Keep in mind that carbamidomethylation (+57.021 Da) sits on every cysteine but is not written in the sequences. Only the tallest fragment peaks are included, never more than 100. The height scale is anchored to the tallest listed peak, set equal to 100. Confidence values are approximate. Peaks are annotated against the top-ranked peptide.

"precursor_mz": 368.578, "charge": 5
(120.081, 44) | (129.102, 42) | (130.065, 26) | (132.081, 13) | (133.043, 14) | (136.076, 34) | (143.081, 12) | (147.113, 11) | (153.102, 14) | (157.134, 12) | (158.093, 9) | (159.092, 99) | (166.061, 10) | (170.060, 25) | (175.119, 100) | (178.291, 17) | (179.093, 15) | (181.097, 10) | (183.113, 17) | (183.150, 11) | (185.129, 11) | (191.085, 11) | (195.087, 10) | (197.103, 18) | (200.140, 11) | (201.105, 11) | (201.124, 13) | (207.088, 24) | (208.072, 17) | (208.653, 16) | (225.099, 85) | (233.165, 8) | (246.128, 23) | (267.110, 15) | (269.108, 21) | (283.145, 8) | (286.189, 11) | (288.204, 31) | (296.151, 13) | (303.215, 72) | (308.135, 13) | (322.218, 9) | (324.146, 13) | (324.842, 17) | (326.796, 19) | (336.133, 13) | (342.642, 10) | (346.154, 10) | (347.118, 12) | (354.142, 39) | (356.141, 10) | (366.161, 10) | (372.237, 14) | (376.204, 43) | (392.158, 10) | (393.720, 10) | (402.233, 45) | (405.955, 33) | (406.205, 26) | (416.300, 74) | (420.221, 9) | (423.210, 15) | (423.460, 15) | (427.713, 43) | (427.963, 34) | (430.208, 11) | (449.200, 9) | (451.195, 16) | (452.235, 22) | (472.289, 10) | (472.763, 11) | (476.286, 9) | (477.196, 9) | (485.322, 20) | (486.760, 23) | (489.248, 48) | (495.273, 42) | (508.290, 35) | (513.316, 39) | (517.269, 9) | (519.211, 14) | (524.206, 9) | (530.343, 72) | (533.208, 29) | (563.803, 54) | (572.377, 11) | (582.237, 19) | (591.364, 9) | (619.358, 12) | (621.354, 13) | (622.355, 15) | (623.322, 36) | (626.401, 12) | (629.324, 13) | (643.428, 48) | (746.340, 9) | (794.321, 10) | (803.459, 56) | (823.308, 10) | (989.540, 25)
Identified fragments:
mz,ion
175.119,y1+
303.215,y2+
416.300,y3+
208.653,y3++
530.343,y4+
643.428,y5+
322.218,y5++
803.459,y6+
402.233,y6++
989.540,y7+
495.273,y7++
563.803,y8++
376.204,y8+++
629.324,y9++
452.235,y10+++
356.141,b3+
582.237,b5+
158.093,y1-NH3+
286.189,y2-NH3+
200.140,y3-NH3++
513.316,y4-NH3+
626.401,y5-NH3+
393.720,y6-NH3++
486.760,y7-NH3++
191.085,a2+
197.103,int(SH-CO)
207.088,int(SH-H2O)
225.099,int(SH)
267.110,int(HE)
269.108,int(MH)
296.151,int(HW-CO)
324.146,int(HW)
336.133,int(SHE-H2O)
347.118,int(WC)
354.142,int(SHE)
366.161,int(PMH)
451.195,int(SHEP)
133.043,imm C(cam)
159.092,imm W
Interpretation: MSHEPMHWCLNLKR 0.99
Mods: only the fixed ones
Calculated monoisotopic mass: 1837.8538 Da
Matched intensity: 54%
Bond coverage: 11 of 13
Protein match: Testis-specific serine kinase substrate (Tsks, O54887)
Protein positions: 62-75
Observed mass: 1837.854 Da

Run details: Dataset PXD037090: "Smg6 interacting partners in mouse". Sampled organism(s): Mus musculus. Conditions of this sample: material: chromatoid body from testis; genotype: control (Smg6 floxed, Ngn3-Cre negative); extract: DDX4 immunoprecipitation (chromatoid body isolation). Enzymatic digestion was performed using trypsin. Note that the data were acquired on LTQ Orbitrap Elite with HCD fragmentation.